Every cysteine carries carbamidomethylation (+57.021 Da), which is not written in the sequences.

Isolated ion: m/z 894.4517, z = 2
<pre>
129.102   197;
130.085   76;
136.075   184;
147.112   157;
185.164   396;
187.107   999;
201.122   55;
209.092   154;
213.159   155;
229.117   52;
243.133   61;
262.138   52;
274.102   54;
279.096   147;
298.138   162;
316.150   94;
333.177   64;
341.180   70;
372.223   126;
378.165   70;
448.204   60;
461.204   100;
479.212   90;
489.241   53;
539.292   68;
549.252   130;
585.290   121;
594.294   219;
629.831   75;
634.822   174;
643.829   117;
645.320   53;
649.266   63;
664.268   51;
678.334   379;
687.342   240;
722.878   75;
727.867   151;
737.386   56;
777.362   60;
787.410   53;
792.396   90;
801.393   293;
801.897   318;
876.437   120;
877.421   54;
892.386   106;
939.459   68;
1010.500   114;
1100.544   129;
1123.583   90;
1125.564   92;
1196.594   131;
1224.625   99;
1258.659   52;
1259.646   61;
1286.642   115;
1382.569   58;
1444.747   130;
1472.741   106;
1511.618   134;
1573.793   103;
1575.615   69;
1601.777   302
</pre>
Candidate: YN[Deamidated]VTIAGRSHSVSVEPA
Est. probability: 0.98
Molecular formula: C77H122N22O27 | Matched intensity: 61% | Bonds covered: 11 of 16 | Residues whose order the peaks leave open: Y1-N2, G7-H10, P16-A17
Identified fragments: 187.107 is y2 +PA, 316.150 is y3 +E, 1125.564 is y11, 1196.594 is y12 +A, 279.096 is b2 +YN[Deamidated], 378.165 is b3 +V, 479.212 is b4 +T, 1100.544 is b10, 594.294 is b11^2+ +S, 1286.642 is b12 +V, 643.829 is b12^2+, 687.342 is b13^2+ +S, 1472.741 is b14 +V, 1601.777 is b15 +E, 801.393 is b15^2+, 298.138 is y3-H2O, 461.204 is b4-H2O, 645.320 is b6-H2O, 585.290 is b11-H2O^2+, 634.822 is b12-H2O^2+, 678.334 is b13-H2O^2+, 727.867 is b14-H2O^2+, 792.396 is b15-H2O^2+, 1444.747 is a14, 1573.793 is a15, 201.122 is VT internal, 229.117 is VE internal, 136.075 is imm. Y, 801.897 is b15^2+ 13C

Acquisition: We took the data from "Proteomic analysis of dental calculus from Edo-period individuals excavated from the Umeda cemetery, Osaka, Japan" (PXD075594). Calculus (<10 mg) decalcified with EDTA (Tryps-IN protocol); EDTA supernatant and washed pellet fractions digested with trypsin and Lys-C, C18 StageTip cleanup; LC-MS/MS on Orbitrap Q Exactive Plus. The sample: organism: Homo sapiens; material: dental calculus (archaeological). The protein sample was treated with trypsin for digestion. Acquisition details: instrument Q Exactive Plus, fragmentation HCD.